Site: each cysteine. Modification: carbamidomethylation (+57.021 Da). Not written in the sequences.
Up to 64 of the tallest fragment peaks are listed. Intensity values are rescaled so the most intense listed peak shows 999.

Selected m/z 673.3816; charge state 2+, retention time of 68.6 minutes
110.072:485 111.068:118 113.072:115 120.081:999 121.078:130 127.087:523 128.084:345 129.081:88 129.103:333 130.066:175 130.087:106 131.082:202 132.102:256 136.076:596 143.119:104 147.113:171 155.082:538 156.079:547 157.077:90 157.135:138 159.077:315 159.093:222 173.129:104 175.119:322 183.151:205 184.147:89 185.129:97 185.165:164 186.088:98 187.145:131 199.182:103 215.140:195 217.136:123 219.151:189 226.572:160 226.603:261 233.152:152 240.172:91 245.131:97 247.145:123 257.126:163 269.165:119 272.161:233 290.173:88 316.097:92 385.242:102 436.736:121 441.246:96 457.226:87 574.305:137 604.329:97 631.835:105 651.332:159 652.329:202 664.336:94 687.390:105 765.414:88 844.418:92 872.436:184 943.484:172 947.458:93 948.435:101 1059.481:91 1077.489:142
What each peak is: y1 +L = 132.102, y2 +T = 233.152, y3 +G = 290.173, b2 +VF = 247.145, b5 +QQA = 574.305, b6 +L = 687.390, b9 +QGA = 943.484, y2-H2O = 215.140, y3-H2O = 272.161, y4-H2O = 385.242, a2 = 219.151, internal QGA = 257.126, internal QQAL = 441.246, imm. F = 120.081
Shortlist: {"VFQQALQGAIGTL": "very likely, 85%", "VFQQALQGALGTL": "long shot, 15%"}
Leucine and isoleucine cannot be told apart here.
Formula: C61H100N16O18 | Cleavages seen: 7 of 12 | Source protein: ATP synthase subunit b, chloroplastic (atpF, P56759) | Organism: Arabidopsis thaliana | Termini: one end was not made by the enzyme | Order taken from the database: V1-F2, Q3-A5, Q7-A9

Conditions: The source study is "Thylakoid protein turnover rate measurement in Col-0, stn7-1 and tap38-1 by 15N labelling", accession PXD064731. The sample derives from Arabidopsis thaliana. Recorded for this sample: strain: Col-0; genotype: wild type; treatment: 15N metabolic labelling. The digest was prepared with trypsin. MS instrument: Orbitrap Exploris 240 | fragmentation: HCD.